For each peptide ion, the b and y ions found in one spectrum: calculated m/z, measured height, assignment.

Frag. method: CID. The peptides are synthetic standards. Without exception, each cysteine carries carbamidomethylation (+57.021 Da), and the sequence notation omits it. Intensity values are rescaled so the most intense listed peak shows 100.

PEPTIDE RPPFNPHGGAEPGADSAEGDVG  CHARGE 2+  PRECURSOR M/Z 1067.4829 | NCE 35
498.282 2 b4
580.783 4 b11(2+)
612.325 15 b5
629.310 1 b12(2+)
634.268 4 y7
693.339 2 b14(2+)
709.378 4 b6
750.853 13 b15(2+)
794.369 3 b16(2+)
818.845 3 y18(2+)
820.332 4 y9
829.887 5 b17(2+)
846.437 23 b7
877.353 3 y10
894.408 33 b18(2+)
903.458 6 b8
922.919 5 b19(2+)
960.480 4 b9
974.406 63 y11
980.433 100 b20(2+)
989.432 2 y21(2+)
1029.967 62 b21(2+)
1031.517 19 b10
1103.449 3 y12
1160.560 90 b11
1231.507 1 y14
1288.529 9 y15
1314.634 1 b13
1385.671 7 b14
1425.588 1 y16
1500.698 17 b15
1522.641 8 y17
1658.767 3 b17
1880.805 5 y20

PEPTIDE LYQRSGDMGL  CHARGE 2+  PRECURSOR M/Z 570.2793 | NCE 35
189.123 8 y2
277.155 21 b2
320.164 6 y3
324.677 3 b5(2+)
368.176 5 y7(2+)
405.213 5 b3
410.701 8 b7(2+)
432.206 8 y8(2+)
435.191 3 y4
476.221 14 b8(2+)
492.212 6 y5
504.732 83 b9(2+)
513.737 24 y9(2+)
561.314 100 b4
579.244 4 y6
648.346 5 b5
705.368 5 b6
735.345 17 y7
820.395 19 b7
863.404 54 y8
951.435 23 b8
1008.457 18 b9
1026.467 5 y9

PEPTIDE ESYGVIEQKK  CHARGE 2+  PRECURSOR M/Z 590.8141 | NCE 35
275.208 5 y2
401.245 14 y7(2+)
403.266 14 y3
482.777 62 y8(2+)
526.293 38 y9(2+)
532.309 38 y4
536.235 10 b5
645.393 100 y5
744.461 19 y6
801.483 48 y7
964.546 14 y8
1034.515 10 b9

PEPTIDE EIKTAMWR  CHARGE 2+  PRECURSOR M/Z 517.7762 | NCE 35
175.119 36 y1
243.134 5 b2
272.160 5 b5(2+)
332.665 2 y5(2+)
361.198 14 y2
371.229 13 b3
396.713 49 y6(2+)
430.720 8 b7(2+)
453.255 100 y7(2+)
472.277 16 b4
492.239 24 y3
543.314 4 b5
563.276 37 y4
664.324 77 y5
674.354 3 b6
792.419 20 y6
860.433 35 b7
905.503 5 y7

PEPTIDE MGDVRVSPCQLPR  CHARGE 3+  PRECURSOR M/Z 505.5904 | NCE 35
189.069 2 b2
272.172 3 y2
304.096 3 b3
373.187 6 b7(2+)
385.256 20 y3
403.165 1 b4
421.713 1 b8(2+)
429.219 4 y7(2+)
478.753 2 y8(2+)
513.314 7 y4
556.803 3 y9(2+)
559.266 2 b5
565.758 5 b10(2+)
606.338 20 y10(2+)
622.300 5 b11(2+)
658.334 2 b6
663.851 13 y11(2+)
673.345 2 y5
692.362 100 y12(2+)
745.366 10 b7
770.398 7 y6

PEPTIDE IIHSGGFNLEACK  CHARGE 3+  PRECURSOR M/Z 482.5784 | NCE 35
147.113 3 y1
227.175 2 b2
254.648 2 b5(2+)
307.143 5 y2
310.657 17 y5(2+)
356.692 4 b7(2+)
364.234 3 b3
367.679 16 y6(2+)
378.181 76 y3
413.714 50 b8(2+)
441.213 2 y7(2+)
451.266 2 b4
470.256 49 b9(2+)
507.223 100 y4
508.288 24 b5
534.777 22 b10(2+)
541.750 2 y10(2+)
565.309 3 b6
570.296 4 b11(2+)
610.280 5 y11(2+)
620.307 33 y5
650.311 7 b12(2+)
666.822 2 y12(2+)
712.378 15 b7
734.350 6 y6
826.421 29 b8
938.440 6 y8
939.505 6 b9

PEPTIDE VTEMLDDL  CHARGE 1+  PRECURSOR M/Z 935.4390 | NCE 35
330.166 5 b3
362.156 6 y3
461.206 9 b4
475.240 20 y4
574.291 31 b5
606.280 18 y5
689.317 44 b6
735.323 15 y6
804.344 100 b7
836.371 8 y7

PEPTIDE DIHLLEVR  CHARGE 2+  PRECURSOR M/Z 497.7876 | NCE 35
175.119 3 y1
229.118 3 b2
240.134 1 b4(2+)
258.661 1 y4(2+)
274.187 31 y2
361.198 1 b6(2+)
366.177 23 b3
383.732 100 y6(2+)
403.230 13 y3
410.732 4 b7(2+)
440.274 24 y7(2+)
479.261 56 b4
516.314 26 y4
592.345 6 b5
629.398 31 y5
721.388 18 b6
766.457 10 y6
820.456 3 b7

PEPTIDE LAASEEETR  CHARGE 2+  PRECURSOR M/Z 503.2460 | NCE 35
175.119 2 y1
185.128 30 b2
256.166 12 b3
276.167 11 y2
343.198 6 b4
375.667 1 y6(2+)
405.209 9 y3
411.185 23 y7(2+)
446.704 4 y8(2+)
472.240 8 b5
534.252 25 y4
601.283 3 b6
663.294 24 y5
730.325 5 b7
750.326 49 y6
821.364 100 y7
831.373 2 b8
892.401 13 y8

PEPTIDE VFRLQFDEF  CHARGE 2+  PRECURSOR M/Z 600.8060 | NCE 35
247.144 4 b2
295.129 8 y2
396.232 1 b6(2+)
403.245 27 b3
410.156 8 y3
453.745 19 b7(2+)
516.329 13 b4
518.267 100 b8(2+)
557.224 35 y4
644.388 71 b5
685.283 7 y5
791.456 40 b6
798.367 17 y6
906.483 41 b7
954.468 13 y7
1035.526 46 b8
1101.536 2 y8

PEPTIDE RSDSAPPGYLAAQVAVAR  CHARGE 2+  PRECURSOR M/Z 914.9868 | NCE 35
359.167 44 b3
416.262 2 y4
446.199 16 b4
466.217 7 b9(2+)
515.330 4 y5
517.237 21 b5
522.759 7 b10(2+)
558.278 11 b11(2+)
593.796 10 b12(2+)
608.346 2 y12(2+)
614.289 4 b6
643.389 3 y6
656.872 22 y13(2+)
657.826 4 b13(2+)
707.360 8 b14(2+)
711.342 4 b7
714.426 6 y7
742.878 7 b15(2+)
768.363 8 b8
785.463 11 y8
792.412 5 b16(2+)
793.420 1 y16(2+)
827.931 2 b17(2+)
898.547 11 y9
931.427 11 b9
1044.511 11 b10
1061.610 5 y10
1115.548 11 b11
1118.632 5 y11
1186.585 9 b12
1215.684 12 y12
1312.737 64 y13
1314.644 11 b13
1383.774 13 y14
1413.712 6 b14
1470.806 100 y15
1484.749 6 b15
1583.818 4 b16
1585.833 7 y16
1654.855 18 b17
1672.865 11 y17

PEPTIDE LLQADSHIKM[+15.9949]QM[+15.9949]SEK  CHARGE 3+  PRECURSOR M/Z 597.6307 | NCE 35
227.175 7 b2
355.234 3 b3
577.305 3 b10(2+)
582.281 2 y9(2+)
625.797 7 y10(2+)
683.310 9 y11(2+)
718.829 39 y12(2+)
765.389 3 b7
782.858 100 y13(2+)
785.317 2 y6
822.890 2 b14(2+)
839.400 9 y14(2+)
878.473 1 b8

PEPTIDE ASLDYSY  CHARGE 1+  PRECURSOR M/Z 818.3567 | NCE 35
269.113 2 y2
272.160 2 b3
387.187 16 b4
432.177 12 y3
547.203 9 y4
550.251 100 b5
637.283 88 b6
660.288 14 y5

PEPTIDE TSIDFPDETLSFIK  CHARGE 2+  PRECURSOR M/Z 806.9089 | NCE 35
407.265 2 y3
417.198 7 b4
494.297 6 y4
525.279 2 y9(2+)
564.266 9 b5
598.814 8 y10(2+)
607.381 3 y5
708.429 4 y6
712.869 13 y12(2+)
776.346 2 b7
837.472 2 y7
952.499 3 y8
1049.551 100 y9
1119.520 2 b10
1196.620 19 y10
1311.647 16 y11
1424.731 2 y12
1466.705 2 b13